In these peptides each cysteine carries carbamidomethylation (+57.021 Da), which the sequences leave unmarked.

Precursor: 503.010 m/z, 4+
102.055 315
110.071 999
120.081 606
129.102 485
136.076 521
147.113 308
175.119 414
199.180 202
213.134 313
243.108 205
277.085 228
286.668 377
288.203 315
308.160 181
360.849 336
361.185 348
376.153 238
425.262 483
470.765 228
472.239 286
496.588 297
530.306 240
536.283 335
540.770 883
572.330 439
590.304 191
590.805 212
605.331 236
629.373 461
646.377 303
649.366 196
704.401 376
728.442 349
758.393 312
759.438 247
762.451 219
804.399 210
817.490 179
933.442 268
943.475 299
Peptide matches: {"ILDDTLKEVNSDYEAKR": "tentative, 60%", "none of these": "tentative, 40%"}
Ion assignments:
mz,ion
175.119,y1 +R
361.185,y9^3
199.180,a2
102.055,E immonium
136.076,Y immonium

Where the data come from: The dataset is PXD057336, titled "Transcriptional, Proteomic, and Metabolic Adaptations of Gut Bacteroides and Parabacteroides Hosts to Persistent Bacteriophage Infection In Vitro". Proteins were cut into peptides with trypsin. The measurements used Orbitrap Exploris 480 as the mass spectrometer and HCD for fragmentation.